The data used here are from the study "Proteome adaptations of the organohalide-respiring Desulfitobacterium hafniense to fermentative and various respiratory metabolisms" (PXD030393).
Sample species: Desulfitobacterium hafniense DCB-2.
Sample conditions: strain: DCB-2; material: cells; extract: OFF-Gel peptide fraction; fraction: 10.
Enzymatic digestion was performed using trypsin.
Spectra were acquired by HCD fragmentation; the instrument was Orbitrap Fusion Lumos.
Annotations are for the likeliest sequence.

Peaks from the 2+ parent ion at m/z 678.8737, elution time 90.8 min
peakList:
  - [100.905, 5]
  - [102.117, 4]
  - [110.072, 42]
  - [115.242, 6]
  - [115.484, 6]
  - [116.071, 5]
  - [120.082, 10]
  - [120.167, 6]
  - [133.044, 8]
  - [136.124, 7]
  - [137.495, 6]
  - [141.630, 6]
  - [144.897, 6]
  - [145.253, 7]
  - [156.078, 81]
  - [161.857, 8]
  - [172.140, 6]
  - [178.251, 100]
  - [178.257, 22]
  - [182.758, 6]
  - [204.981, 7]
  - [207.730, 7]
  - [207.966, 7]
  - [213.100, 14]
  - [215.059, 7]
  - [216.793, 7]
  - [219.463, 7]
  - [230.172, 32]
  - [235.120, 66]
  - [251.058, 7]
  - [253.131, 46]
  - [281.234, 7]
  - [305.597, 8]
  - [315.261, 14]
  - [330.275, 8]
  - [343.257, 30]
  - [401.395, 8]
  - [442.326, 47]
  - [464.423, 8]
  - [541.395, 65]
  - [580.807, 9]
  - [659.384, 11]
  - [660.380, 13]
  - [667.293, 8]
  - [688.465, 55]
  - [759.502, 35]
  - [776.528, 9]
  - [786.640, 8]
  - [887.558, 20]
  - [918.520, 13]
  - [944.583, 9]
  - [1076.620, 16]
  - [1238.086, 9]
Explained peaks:
y1+ 156.078
y2+ 253.131
b1+ 343.257
b2+ 442.326
b3+ 541.395
b4+ 688.465
b5+ 759.502
b6+ 887.558
b7+ 944.583
y2-H2O+ 235.120
a1+ 315.261
imm H 110.072
imm F 120.082
imm C(cam) 133.044
tag ion 230.172
Assignment: [TMT6plex]-LVVFAQGC[Carbamidomethyl]PH - very strong
Calculated monoisotopic mass: 1355.7223 Da
Intensity explained: 58%
Bonds covered: 9 of 9
Protein: Anaerobic ribonucleoside-triphosphate reductase-activating protein (Dhaf_0350, B8G1P4)
Organism: Desulfitobacterium hafniense
Peptide ends: one end was not made by the enzyme
Stretches of unproven order: none